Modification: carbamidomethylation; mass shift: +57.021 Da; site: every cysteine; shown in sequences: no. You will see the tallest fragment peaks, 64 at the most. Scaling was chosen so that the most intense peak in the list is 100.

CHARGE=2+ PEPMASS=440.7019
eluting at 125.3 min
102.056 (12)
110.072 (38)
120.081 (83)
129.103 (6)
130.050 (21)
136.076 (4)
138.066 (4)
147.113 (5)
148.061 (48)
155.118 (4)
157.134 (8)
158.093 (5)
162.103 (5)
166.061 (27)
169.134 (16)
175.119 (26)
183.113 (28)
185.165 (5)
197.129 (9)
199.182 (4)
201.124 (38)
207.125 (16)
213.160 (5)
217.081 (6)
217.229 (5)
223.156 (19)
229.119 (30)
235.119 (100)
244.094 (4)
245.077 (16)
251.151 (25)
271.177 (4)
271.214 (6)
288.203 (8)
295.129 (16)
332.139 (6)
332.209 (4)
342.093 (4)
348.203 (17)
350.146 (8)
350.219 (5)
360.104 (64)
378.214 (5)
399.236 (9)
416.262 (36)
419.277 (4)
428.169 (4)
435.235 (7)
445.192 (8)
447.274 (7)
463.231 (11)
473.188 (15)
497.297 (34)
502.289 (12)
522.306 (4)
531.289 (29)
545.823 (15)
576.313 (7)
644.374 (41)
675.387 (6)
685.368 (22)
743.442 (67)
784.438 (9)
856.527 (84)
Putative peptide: DEDLLFE, almost certain
Modified residues: none | Chemical formula: C39H57N7O16 | Calculated mass: 879.3862 Da | Intensity explained: 24% | Bond coverage: 5 of 6 | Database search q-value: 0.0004 | Organism: Homo sapiens
Peaks accounted for: Imm-E = 102.056; Imm-F = 120.081; y1-H2O = 130.050; y1 = 148.061; a2 = 217.081; b2 = 245.077; y2 = 295.129; b3-H2O = 342.093; b3 = 360.104; a4 = 445.192; b4 = 473.188
Likely interfering peptide: LDPHLVLDQLR, 3+, precursor 440.25. Ions: y1 = 175.119; b2 = 229.119; y2 = 288.203; y3 = 416.262; b4 = 463.231; y4 = 531.289; b5 = 576.313; y5 = 644.374; b6 = 675.387; y6 = 743.442; y7 = 856.527

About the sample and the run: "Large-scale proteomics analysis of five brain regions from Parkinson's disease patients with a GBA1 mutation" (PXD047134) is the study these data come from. The sample was sourced from Homo sapiens. Experimental condition: material: brain tissue; clinical group: idiopathic Parkinson's disease. Digested with trypsin. Acquired on Q Exactive HF with HCD.